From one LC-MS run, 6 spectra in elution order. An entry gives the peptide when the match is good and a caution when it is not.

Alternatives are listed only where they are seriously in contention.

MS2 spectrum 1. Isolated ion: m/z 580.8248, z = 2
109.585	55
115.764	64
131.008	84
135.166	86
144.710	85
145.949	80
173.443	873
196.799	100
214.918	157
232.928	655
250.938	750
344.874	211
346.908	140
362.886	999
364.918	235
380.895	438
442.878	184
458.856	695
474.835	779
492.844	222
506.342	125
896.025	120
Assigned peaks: none made
Putative IDs: not identified

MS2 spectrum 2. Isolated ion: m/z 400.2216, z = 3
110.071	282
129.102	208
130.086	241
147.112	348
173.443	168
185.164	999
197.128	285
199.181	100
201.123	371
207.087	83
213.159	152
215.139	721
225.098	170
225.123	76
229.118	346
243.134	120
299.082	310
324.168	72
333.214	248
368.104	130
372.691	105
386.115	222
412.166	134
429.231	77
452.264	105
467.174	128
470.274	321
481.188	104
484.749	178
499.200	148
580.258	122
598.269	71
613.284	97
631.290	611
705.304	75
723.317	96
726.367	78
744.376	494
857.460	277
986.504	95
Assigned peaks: [(147.112, "y1"), (333.214, "y3"), (470.274, "y4"), (631.290, "y5"), (744.376, "y6"), (372.691, "y6^2+"), (857.460, "y7"), (429.231, "y7^2+"), (986.504, "y8"), (213.159, "b2"), (129.102, "y1-18"), (130.086, "y1-17"), (452.264, "y4-18"), (613.284, "y5-18"), (726.367, "y6-18"), (484.749, "y8-18^2+"), (185.164, "a2"), (201.123, "int(VE-28)"), (207.087, "int(HS-18)"), (215.139, "int(EL-28)"), (225.098, "int(HS)"), (225.123, "int(EL-18)"), (229.118, "int(VE)"), (243.134, "int(EL)"), (299.082, "int(C[+58.0055]H)"), (324.168, "int(HSV)"), (368.104, "int(C[+58.0055]HS-18)"), (386.115, "int(C[+58.0055]HS)"), (412.166, "int(LC[+58.0055]H)"), (499.200, "int(LC[+58.0055]HS)"), (110.071, "immonium H")]
Putative IDs:
#1 LVELLC[+58.0055]HSVK [90%]

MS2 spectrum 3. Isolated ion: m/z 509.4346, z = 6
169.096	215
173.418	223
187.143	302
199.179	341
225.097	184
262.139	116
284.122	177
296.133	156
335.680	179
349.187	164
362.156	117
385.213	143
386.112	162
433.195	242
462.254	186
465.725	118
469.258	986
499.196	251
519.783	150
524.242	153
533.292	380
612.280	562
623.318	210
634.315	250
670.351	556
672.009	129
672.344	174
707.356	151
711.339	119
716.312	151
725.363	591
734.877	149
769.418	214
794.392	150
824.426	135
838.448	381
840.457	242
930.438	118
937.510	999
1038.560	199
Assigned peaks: [(262.139, "y2"), (462.254, "y4"), (533.292, "y5"), (670.351, "y6"), (335.680, "y6^2+"), (769.418, "y7"), (385.213, "y7^2+"), (840.457, "y8"), (734.877, "y14^2+"), (634.315, "y18^3+"), (612.280, "b5"), (725.363, "b6"), (838.448, "b7"), (937.510, "b8"), (469.258, "b8^2+"), (1038.560, "b9"), (519.783, "b9^2+"), (672.009, "b18^3+"), (794.392, "y15-18^2+"), (707.356, "b6-18"), (199.179, "a2"), (169.096, "int(PA)"), (225.097, "int(SH)"), (284.122, "int(PAD)"), (296.133, "int(ASH)"), (362.156, "int(SHH)"), (386.112, "int(SHC[+58.0055])"), (433.195, "int(ASHH)"), (499.196, "int(LSHC[+58.0055])"), (672.344, "b18^3+ isotope")]
Putative IDs:
#1 LLSHC[+58.0055]LLVTLASHHPADFTPAVHASLDK [90%]

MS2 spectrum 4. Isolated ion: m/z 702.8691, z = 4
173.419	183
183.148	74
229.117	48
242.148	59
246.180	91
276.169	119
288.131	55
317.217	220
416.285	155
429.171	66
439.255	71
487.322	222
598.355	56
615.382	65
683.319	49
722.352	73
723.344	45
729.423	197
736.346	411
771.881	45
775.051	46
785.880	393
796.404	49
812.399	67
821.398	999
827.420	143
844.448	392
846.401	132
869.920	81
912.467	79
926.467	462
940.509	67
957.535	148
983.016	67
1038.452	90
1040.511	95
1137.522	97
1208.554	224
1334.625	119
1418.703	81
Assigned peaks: [(246.180, "y2"), (317.217, "y3"), (416.285, "y4"), (487.322, "y5"), (615.382, "y6"), (729.423, "y7"), (844.448, "y8"), (957.535, "y9"), (846.401, "b8"), (1334.625, "b12"), (736.346, "b13^2+"), (785.880, "b14^2+"), (821.398, "b15^2+"), (869.920, "b16^2+"), (926.467, "b17^2+"), (983.016, "b18^2+"), (598.355, "y6-17"), (827.420, "y8-17"), (940.509, "y9-17"), (288.131, "b3-18"), (812.399, "b15-18^2+"), (229.117, "int(DL)"), (242.148, "int(AVA)"), (276.169, "int(FK)"), (429.171, "int(DNQA)"), (439.255, "int(PILD)")]
Putative IDs:
#1 ASFKPAEDLC[+58.0055]TLHVAPILDNQAVAVK [90%]

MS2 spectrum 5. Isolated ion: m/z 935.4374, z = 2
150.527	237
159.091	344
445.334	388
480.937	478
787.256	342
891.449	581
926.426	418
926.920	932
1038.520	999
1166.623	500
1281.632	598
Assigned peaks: [(891.449, "y7"), (1038.520, "y8"), (1166.623, "y9"), (1281.632, "y10"), (926.426, "p-18^2+"), (926.920, "p-17^2+"), (159.091, "immonium W")]
Putative IDs:
#1 WGTDEDKFTEVLC[+58.0055]LR [90%]

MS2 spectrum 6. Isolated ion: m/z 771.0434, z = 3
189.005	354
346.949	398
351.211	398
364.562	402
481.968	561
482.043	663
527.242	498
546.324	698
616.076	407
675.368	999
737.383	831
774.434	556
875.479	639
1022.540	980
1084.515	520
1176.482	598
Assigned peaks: [(546.324, "y6"), (675.368, "y7"), (774.434, "y8"), (875.479, "y9"), (1022.540, "y10"), (527.242, "b5"), (737.383, "b7"), (1176.482, "b10")]
Putative IDs:
#1 NPLSDPLYDC[+58.0055]IFTVEGAGLTK [90%]

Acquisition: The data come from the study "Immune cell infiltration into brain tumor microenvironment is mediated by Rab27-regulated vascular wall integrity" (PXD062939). The sample was obtained from Mus musculus. The study asks how the small GTPase Rab27 shapes brain vascular integrity and immune cell entry into brain tumors. CD31-positive endothelial cells were sorted from brains of Rab27a/b double heterozygous and double knockout mice, from normal brain and from GL261 glioma tumors, and compared by label-free proteomics. Recorded for this sample: genotype: Rab27a/b double heterozygous; time: 3 months of age. Digestion was done with trypsin. MS used: Orbitrap Fusion.